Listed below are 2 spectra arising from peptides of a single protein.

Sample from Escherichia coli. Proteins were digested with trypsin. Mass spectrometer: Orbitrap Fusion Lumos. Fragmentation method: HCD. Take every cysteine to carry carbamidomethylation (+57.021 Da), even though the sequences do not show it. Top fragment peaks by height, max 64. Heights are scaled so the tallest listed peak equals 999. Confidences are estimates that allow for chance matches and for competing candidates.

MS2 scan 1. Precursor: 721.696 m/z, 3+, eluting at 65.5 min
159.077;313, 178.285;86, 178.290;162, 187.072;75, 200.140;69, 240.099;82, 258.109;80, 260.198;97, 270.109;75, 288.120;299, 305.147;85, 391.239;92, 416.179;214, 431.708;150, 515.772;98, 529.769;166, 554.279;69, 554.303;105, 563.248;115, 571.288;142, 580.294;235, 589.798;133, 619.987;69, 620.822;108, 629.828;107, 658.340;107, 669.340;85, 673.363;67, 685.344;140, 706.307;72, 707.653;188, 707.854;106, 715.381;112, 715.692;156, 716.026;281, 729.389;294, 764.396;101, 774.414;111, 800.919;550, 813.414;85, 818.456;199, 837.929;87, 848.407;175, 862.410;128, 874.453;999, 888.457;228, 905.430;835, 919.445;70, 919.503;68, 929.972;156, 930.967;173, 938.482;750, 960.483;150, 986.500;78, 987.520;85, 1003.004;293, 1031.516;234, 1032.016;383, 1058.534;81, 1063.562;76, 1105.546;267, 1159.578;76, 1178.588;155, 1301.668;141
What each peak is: 260.198 (y2 +LK), 391.239 (y3 +M), 554.303 (y4 +Y), 685.344 (y5 +M), 848.407 (y6 +Y), 905.430 (y7 +G), 1105.546 (y9 +TV), 1301.668 (y11 +PV), 729.389 (y12²⁺ +R), 800.919 (y13²⁺ +E[Methyl]), 874.453 (y14²⁺ +F), 938.482 (y15²⁺ +Q), 1003.004 (y16²⁺ +E), 1031.516 (y17²⁺ +G), 159.077 (b2 +TG), 288.120 (b3 +E), 416.179 (b4 +Q), 563.248 (b5 +F), 706.307 (b6 +E[Methyl]), 862.410 (b7 +R), 431.708 (b7²⁺), 1058.534 (b9 +PV), 529.769 (b9²⁺), 1159.578 (b10 +T), 580.294 (b10²⁺), 629.828 (b11²⁺ +V), 658.340 (b12²⁺ +G), 929.972 (y15-NH3²⁺), 270.109 (b3-H2O), 571.288 (b10-H2O²⁺), 620.822 (b11-H2O²⁺), 715.692 (parent-H2O³⁺), 716.026 (parent-NH3³⁺), 187.072 (internal GE), 240.099 (internal EQ-H2O), 258.109 (internal EQ), 1032.016 (y17²⁺ M+1)
Peptide: TGEQFE[Methyl]RPVTVGYMYMLK
Confidence: 85%
Other possibilities: something unlisted [15%]

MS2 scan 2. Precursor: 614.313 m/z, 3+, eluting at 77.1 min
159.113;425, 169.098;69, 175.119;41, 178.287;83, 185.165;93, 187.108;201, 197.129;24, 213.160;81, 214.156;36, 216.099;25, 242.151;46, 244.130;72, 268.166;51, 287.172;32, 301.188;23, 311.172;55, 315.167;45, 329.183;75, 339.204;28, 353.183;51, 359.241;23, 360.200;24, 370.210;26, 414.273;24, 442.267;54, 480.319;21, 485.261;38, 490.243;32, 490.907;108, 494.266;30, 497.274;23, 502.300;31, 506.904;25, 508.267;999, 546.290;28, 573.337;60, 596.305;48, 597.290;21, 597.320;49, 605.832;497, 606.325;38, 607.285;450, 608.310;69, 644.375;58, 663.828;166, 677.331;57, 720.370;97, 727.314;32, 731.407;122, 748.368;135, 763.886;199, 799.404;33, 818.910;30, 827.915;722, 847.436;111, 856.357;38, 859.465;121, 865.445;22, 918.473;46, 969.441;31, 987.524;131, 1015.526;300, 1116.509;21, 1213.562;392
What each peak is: 175.119 (y1 +R), 360.200 (y3 +AN), 727.314 (y6 +HDD), 856.357 (y7 +E), 969.441 (y8 +L), 1116.509 (y9 +F), 1213.562 (y10 +P), 607.285 (y10²⁺), 663.828 (y11²⁺ +I), 720.370 (y12²⁺ +L), 763.886 (y13²⁺ +S), 799.404 (y14²⁺ +A), 827.915 (y15²⁺ +G), 187.108 (b2 +SV), 244.130 (b3 +G), 315.167 (b4 +A), 818.910 (y15-H2O²⁺), 169.098 (b2-H2O), 497.274 (b6-H2O), 159.113 (a2), 287.172 (a4), 608.310 (parent-H2O³⁺), 216.099 (internal GAS), 329.183 (internal GASL)
Peptide: SVGASLIPFLEHDDANR
Confidence: 99%

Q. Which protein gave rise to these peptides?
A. DNA-directed RNA polymerase subunit beta (rpoB, P0A8V4).

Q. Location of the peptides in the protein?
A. SVGASLIPFLEHDDANR (662-678), TGEQFERPVTVGYMYMLK (1217-1234).

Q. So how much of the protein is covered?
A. Coverage: 35 of 1342 residues, 3%.